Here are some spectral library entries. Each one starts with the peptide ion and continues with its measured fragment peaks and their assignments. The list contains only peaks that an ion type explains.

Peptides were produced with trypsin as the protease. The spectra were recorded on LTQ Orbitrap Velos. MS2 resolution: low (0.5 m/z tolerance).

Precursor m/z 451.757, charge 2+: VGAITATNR
mass=228.11, height=0.170 b3+
mass=341.26, height=0.278 b4+
mass=390.28, height=0.177 y3+
mass=393.49, height=0.068 y8-H2O++
mass=424.35, height=0.138 b5-H2O+
mass=442.52, height=0.984 prec-H2O++
mass=461.31, height=0.304 y4+
mass=513.35, height=0.089 b6+
mass=562.35, height=1.000 y5+
mass=563.36, height=0.224 y5+ isotope
mass=675.44, height=0.189 y6+
mass=676.48, height=0.065 y6+ isotope
mass=746.48, height=0.093 y7+
mass=803.47, height=0.064 y8+
Est. probability: 0.90

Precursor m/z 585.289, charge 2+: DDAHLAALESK
mass=234.07, height=0.354 y2+
mass=345.18, height=0.114 y3-H2O+
mass=363.19, height=0.076 y3+
mass=411.21, height=0.197 a4+
mass=434.90, height=0.531 y8++
mass=439.14, height=0.452 b4+
mass=440.27, height=0.094 b4+ isotope
mass=470.38, height=0.999 y9++
mass=476.24, height=0.164 y4+
mass=527.73, height=0.218 y10++
mass=547.32, height=0.328 y5+
mass=548.31, height=0.099 y5+ isotope
mass=552.24, height=0.563 b5+
mass=553.30, height=0.160 b5+ isotope
mass=576.56, height=1.000 prec-H2O++
mass=618.35, height=0.890 y6+
mass=619.34, height=0.279 y6+ isotope
mass=623.23, height=0.253 b6+
mass=624.33, height=0.087 b6+ isotope
mass=694.28, height=0.223 b7+
mass=695.38, height=0.079 b7+ isotope
mass=731.42, height=0.827 y7+
mass=732.43, height=0.316 y7+ isotope
mass=807.37, height=0.193 b8+
mass=808.37, height=0.084 b8+ isotope
mass=868.47, height=0.152 y8+
mass=936.42, height=0.607 b9+
mass=937.42, height=0.240 b9+ isotope
Est. probability: 0.99

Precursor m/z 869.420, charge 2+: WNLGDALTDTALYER
mass=467.20, height=0.225 y3+
mass=580.28, height=0.230 y4+
mass=640.37, height=0.159 b6-NH3+
mass=752.38, height=0.367 y6+
mass=968.43, height=1.000 y8+
mass=969.46, height=0.447 y8+ isotope
mass=1081.50, height=0.440 y9+
mass=1082.53, height=0.235 y9+ isotope
mass=1152.48, height=0.352 y10+
mass=1153.53, height=0.201 y10+ isotope
mass=1324.59, height=0.404 y12+
mass=1325.58, height=0.212 y12+ isotope
mass=1437.66, height=0.217 y13+
mass=1438.67, height=0.178 y13+ isotope
Est. probability: 0.99